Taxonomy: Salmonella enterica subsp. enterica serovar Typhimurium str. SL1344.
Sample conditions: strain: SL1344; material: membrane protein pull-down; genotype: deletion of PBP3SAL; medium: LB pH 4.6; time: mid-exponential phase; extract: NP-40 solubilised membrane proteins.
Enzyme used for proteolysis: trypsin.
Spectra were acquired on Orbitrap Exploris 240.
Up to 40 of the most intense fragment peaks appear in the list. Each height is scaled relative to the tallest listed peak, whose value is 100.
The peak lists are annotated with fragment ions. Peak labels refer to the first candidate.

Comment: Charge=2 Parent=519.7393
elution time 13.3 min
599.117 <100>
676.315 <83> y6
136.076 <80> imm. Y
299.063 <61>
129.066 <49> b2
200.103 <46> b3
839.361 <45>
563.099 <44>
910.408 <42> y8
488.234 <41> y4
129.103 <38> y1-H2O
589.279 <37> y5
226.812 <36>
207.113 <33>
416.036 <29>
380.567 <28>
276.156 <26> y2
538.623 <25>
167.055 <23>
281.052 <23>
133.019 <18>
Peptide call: GAAYSTPDEK (prob. 0.99)
PTMs: none | Formula: C44H67N11O18 | Calculated monoisotopic mass: 1037.4666 Da | Precursor mass error: -2.4 ppm | Bonds covered: 6 of 9 | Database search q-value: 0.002 | Residues whose order the peaks leave open: G1-A2, P7-D8, E9-K10